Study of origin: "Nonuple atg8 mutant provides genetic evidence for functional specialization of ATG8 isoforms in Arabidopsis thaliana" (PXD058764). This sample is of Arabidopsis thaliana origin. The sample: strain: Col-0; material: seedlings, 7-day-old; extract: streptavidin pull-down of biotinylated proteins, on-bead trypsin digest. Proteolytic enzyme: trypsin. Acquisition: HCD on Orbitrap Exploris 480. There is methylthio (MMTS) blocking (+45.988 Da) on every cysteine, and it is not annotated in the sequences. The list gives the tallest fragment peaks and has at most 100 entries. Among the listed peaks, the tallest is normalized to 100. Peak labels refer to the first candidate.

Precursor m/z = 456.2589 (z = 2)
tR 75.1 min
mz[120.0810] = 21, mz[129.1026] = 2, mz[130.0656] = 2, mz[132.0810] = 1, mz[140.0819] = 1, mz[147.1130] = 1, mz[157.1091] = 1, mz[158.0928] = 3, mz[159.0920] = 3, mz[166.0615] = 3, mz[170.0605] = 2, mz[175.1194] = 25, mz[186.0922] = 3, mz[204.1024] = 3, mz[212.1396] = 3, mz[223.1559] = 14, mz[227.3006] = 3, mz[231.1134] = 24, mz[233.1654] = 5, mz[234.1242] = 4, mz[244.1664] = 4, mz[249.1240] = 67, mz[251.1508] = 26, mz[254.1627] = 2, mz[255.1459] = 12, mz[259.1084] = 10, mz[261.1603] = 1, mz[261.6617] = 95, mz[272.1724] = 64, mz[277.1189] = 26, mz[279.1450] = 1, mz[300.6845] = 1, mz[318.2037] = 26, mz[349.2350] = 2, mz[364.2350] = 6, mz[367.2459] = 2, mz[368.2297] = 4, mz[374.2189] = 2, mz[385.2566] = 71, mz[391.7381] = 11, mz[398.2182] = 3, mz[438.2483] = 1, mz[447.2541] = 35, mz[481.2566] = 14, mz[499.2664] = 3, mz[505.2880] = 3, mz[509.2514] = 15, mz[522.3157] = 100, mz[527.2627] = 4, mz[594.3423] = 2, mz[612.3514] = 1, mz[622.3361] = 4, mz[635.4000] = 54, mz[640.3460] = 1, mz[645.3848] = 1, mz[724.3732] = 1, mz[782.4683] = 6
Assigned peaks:
522.3157 → y(4)
261.6617 → y(4)^2
385.2566 → y(3)
249.1240 → a(2)
272.1724 → y(2)
635.4000 → y(5)
447.2541 → precursor-H2O^2
277.1189 → b(2)
251.1508 → internal-LH
318.2037 → y(5)^2
175.1194 → y(1)
120.0810 → F immonium
509.2514 → b(4)-H2O
223.1559 → internal-LH-CO
255.1459 → y(2)-NH3
391.7381 → y(6)^2
259.1084 → b(2)-H2O
364.2350 → internal-LHL
782.4683 → y(6)
233.1654 → internal-FL-CO
527.2627 → b(4)
368.2297 → y(3)-NH3
622.3361 → b(5)-H2O
505.2880 → y(4)-NH3
499.2664 → a(4)
398.2182 → internal-FLH
158.0928 → y(1)-NH3
254.1627 → y(2)-H2O
367.2459 → y(3)-H2O
640.3460 → b(5)
612.3514 → a(5)
261.1603 → internal-FL
157.1091 → y(1)-H2O
Sequences that fit: {"EFLHLPR": "99%"}
Chemical formula: C43H66N12O10
Precursor error: +0.8 ppm
Explained intensity: 89%
Cleavages seen: 6 of 6
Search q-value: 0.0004
Stretches of unproven order: none